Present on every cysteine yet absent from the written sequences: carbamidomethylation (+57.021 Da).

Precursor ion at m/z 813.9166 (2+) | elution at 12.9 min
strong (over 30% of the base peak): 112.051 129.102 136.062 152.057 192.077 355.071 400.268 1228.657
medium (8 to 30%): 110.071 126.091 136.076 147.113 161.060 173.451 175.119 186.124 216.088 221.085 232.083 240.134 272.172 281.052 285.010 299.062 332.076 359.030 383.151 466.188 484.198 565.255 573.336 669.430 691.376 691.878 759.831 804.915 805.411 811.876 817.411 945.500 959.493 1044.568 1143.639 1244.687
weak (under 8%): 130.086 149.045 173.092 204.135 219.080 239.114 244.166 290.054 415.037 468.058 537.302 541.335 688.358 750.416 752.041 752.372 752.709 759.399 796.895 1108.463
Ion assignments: 175.119: y1, 573.336: y5, 688.358: y6, 817.411: y7, 945.500: y8, 1044.568: y9, 1143.639: y10, 1244.687: y11, 691.376: y12 2+, 383.151: b3, 484.198: b4, 466.188: b4-H2O, 565.255: b5-H2O, 804.915: precursor-H2O 2+, 805.411: precursor-NH3 2+, 110.071: H immonium, 691.878: y12 2+ isotope
What it could be:
#1 MNHTVVKEDTPSIR (0.99)
Mods: none | Chemical formula: C68H115N21O23S | Calculated mass: 1625.8195 Da | Matched intensity: 23% | Bond coverage: 9 of 13 | Observed mass: 1625.819 Da | Order not fixed by the main ion series: M1-N2, T10-I13
Probably mixed in: KVLAEKPAEFDPRK, charge 2, m/z 814.46; its peaks: 147.113: y1, 400.268: y3, 541.335: b5, 669.430: b6, 959.493: y8, 1228.657: b11

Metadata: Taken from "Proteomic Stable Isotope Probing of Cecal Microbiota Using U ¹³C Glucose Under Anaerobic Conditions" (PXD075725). Experimental condition: organism: mouse cecal microbiota; treatment: 100% U-13C glucose labelling; medium: deoxygenated M9 medium with 0.3 g/L sodium thioglycolate; setting: anaerobic incubation. Proteins were proteolysed with trypsin. Spectra from Orbitrap Fusion Lumos, fragmentation method HCD.